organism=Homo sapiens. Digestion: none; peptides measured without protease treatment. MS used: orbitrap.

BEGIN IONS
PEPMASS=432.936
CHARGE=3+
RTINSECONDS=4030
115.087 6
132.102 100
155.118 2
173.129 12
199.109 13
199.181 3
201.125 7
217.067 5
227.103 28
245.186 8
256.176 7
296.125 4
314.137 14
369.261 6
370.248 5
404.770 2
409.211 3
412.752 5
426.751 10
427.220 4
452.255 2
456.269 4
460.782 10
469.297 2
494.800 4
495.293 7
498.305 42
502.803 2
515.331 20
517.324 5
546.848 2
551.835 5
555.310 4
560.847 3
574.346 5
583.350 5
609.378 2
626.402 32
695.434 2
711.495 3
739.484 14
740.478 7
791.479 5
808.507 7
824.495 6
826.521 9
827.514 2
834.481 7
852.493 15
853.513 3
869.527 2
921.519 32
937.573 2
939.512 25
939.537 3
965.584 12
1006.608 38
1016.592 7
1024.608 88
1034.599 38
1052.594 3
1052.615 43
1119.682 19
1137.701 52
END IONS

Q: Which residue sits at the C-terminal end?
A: Leucine or isoleucine [L/I].

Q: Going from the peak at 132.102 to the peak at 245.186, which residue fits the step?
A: That is a gap of 113.084, so it matches leucine or isoleucine (L/I) (residue mass 113.084).

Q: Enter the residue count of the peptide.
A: The peptide has 11 residues.

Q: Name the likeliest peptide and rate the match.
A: RVLEKPESLLL
Est. probability: 0.99

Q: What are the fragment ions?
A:
132.102 → y1
173.129 → int(SL-CO)
199.109 → int(PE-CO)
201.125 → int(SL)
227.103 → int(PE)
245.186 → y2
256.176 → b2
296.125 → int(PES-H2O)
314.137 → int(PES)
369.261 → b3
426.751 → b7(2+)
427.220 → int(PESL)
498.305 → b4
574.346 → y5
583.350 → b10(2+)
609.378 → b5-NH3
626.402 → b5
824.495 → a7
834.481 → b7-H2O
852.493 → b7
921.519 → b8-H2O
939.537 → b8
1024.608 → y9-NH3
1034.599 → b9-H2O
1052.615 → b9

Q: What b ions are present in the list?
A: b2, b3, b4, b5, b7, b8, b9 and b10.

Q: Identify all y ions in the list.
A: y1, y2 and y5.